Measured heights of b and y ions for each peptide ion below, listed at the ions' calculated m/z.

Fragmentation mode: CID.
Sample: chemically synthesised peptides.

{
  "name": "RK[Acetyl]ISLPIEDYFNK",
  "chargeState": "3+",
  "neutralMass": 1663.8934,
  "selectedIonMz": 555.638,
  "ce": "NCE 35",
  "ions": {"261.16": [4, "y2"], "320.71": [3, "b5++"], "327.21": [1, "b2"], "369.24": [17, "b6++"], "408.22": [7, "y3"], "425.78": [12, "b7++"], "440.30": [4, "b3"], "490.30": [13, "b8++"], "513.25": [100, "y8++"], "527.33": [17, "b4"], "547.81": [8, "b9++"], "569.79": [4, "y9++"], "571.29": [3, "y4"], "613.31": [1, "y10++"], "629.35": [7, "b10++"], "640.41": [56, "b5"], "669.85": [1, "y11++"], "686.31": [12, "y5"], "702.88": [7, "b11++"], "754.90": [1, "y12++"], "759.90": [7, "b12++"], "815.36": [19, "y6"], "850.55": [5, "b7"], "928.44": [5, "y7"], "1025.49": [9, "y8"]}
}

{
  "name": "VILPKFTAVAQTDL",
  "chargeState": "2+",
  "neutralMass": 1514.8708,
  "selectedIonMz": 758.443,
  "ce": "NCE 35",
  "ions": {"326.24": [15, "b3"], "348.18": [15, "y3"], "400.26": [2, "b7++"], "476.24": [12, "y4"], "485.31": [2, "b9++"], "520.83": [4, "b10++"], "547.27": [46, "y5"], "551.39": [3, "b5"], "584.86": [13, "b11++"], "595.82": [49, "y11++"], "635.38": [26, "b12++"], "646.34": [14, "y6"], "652.37": [84, "y12++"], "692.90": [100, "b13++"], "698.46": [13, "b6"], "708.91": [20, "y13++"], "717.38": [19, "y7"], "799.51": [14, "b7"], "818.43": [10, "y8"], "870.54": [20, "b8"], "965.49": [4, "y9"], "969.61": [100, "b9"], "1040.65": [32, "b10"], "1093.59": [3, "y10"], "1168.71": [26, "b11"], "1190.64": [53, "y11"], "1269.76": [4, "b12"], "1303.73": [8, "y12"]}
}

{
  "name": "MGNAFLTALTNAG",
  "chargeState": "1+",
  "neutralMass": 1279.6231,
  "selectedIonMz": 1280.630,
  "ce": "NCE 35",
  "ions": {"475.25": [1, "y5"], "634.30": [2, "b6"], "647.34": [2, "y7"], "735.35": [2, "b7"], "760.42": [3, "y8"], "806.39": [9, "b8"], "907.49": [3, "y9"], "919.47": [15, "b9"], "1020.52": [14, "b10"], "1092.57": [3, "y11"], "1134.56": [14, "b11"], "1205.60": [100, "b12"]}
}

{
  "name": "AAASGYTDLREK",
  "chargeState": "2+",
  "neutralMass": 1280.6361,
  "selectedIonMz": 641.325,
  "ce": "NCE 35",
  "ions": {"214.12": [3, "b3"], "276.16": [2, "y2"], "301.15": [4, "b4"], "358.17": [4, "b5"], "381.21": [2, "y6++"], "432.26": [16, "y3"], "462.74": [5, "y7++"], "491.25": [18, "y8++"], "503.75": [10, "b10++"], "521.24": [6, "b6"], "534.77": [74, "y9++"], "545.34": [68, "y4"], "568.27": [2, "b11++"], "570.29": [100, "y10++"], "605.81": [26, "y11++"], "622.28": [4, "b7"], "660.37": [22, "y5"], "737.31": [16, "b8"], "761.42": [56, "y6"], "850.39": [2, "b9"], "924.48": [25, "y7"], "981.50": [40, "y8"], "1006.50": [9, "b10"], "1068.53": [25, "y9"], "1135.54": [11, "b11"], "1139.57": [9, "y10"]}
}

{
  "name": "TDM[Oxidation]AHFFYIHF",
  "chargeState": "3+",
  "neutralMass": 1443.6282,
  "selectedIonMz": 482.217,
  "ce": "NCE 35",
  "ions": {"166.09": [3, "y1"], "217.08": [7, "b2"], "286.61": [4, "b5++"], "303.15": [4, "y2"], "360.14": [3, "b6++"], "363.68": [2, "y5++"], "364.12": [2, "b3"], "416.23": [15, "y3"], "433.68": [12, "b7++"], "435.15": [3, "b4"], "437.22": [13, "y6++"], "505.75": [9, "y7++"], "515.21": [1, "b8++"], "541.27": [18, "y8++"], "572.21": [11, "b5"], "579.29": [12, "y4"], "614.78": [100, "y9++"], "640.28": [20, "b10++"], "672.30": [64, "y10++"], "719.28": [1, "b6"], "726.36": [8, "y5"], "873.43": [3, "y6"], "1029.41": [2, "b8"], "1142.50": [2, "b9"]}
}

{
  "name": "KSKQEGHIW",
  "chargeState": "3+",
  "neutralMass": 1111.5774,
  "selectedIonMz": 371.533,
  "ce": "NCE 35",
  "ions": {"205.10": [78, "y1"], "216.13": [3, "b2"], "318.18": [43, "y2"], "344.23": [6, "b3"], "385.19": [3, "y6++"], "398.21": [39, "b7++"], "449.23": [3, "y7++"], "454.75": [97, "b8++"], "455.24": [100, "y3"], "492.75": [54, "y8++"], "512.26": [4, "y4"], "641.30": [3, "y5"]}
}

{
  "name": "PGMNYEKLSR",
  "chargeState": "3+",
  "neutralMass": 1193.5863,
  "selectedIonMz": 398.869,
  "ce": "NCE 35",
  "ions": {"155.08": [4, "b2"], "175.12": [4, "y1"], "188.12": [1, "y3++"], "252.17": [7, "y4++"], "262.15": [14, "y2"], "286.12": [3, "b3"], "316.69": [1, "y5++"], "375.24": [37, "y3"], "455.24": [13, "y7++"], "467.23": [4, "b8++"], "503.33": [26, "y4"], "510.74": [1, "b9++"], "520.76": [34, "y8++"], "549.27": [100, "y9++"], "563.23": [9, "b5"], "632.37": [6, "y5"], "692.27": [5, "b6"], "795.44": [3, "y6"], "820.37": [2, "b7"], "909.48": [2, "y7"]}
}

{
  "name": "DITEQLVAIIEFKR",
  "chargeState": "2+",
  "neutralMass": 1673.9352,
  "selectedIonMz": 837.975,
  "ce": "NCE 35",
  "ions": {"303.21": [2, "y2"], "330.17": [3, "b3"], "438.77": [1, "y7++"], "450.28": [13, "y3"], "459.21": [3, "b4"], "488.30": [3, "y8++"], "579.32": [26, "y4"], "587.27": [8, "b5"], "608.87": [8, "y10++"], "673.40": [10, "y11++"], "692.41": [47, "y5"], "700.35": [21, "b6"], "723.92": [46, "y12++"], "780.46": [21, "y13++"], "799.42": [15, "b7"], "805.49": [41, "y6"], "870.46": [15, "b8"], "876.53": [100, "y7"], "975.60": [80, "y8"], "983.54": [13, "b9"], "1088.68": [43, "y9"], "1096.62": [7, "b10"], "1216.74": [22, "y10"], "1225.67": [2, "b11"], "1345.78": [5, "y11"], "1372.74": [1, "b12"], "1446.83": [4, "y12"]}
}

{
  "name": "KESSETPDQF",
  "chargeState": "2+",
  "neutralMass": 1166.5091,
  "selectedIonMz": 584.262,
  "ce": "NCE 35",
  "ions": {"166.09": [2, "y1"], "258.14": [9, "b2"], "294.14": [5, "y2"], "345.18": [3, "b3"], "409.17": [2, "y3"], "432.21": [2, "b4"], "437.69": [3, "b8++"], "501.72": [47, "b9++"], "506.22": [81, "y4"], "561.25": [44, "b5"], "607.27": [27, "y5"], "662.30": [100, "b6"], "736.31": [2, "y6"], "759.35": [2, "b7"], "823.35": [3, "y7"], "874.38": [14, "b8"], "910.38": [3, "y8"], "1002.44": [30, "b9"]}
}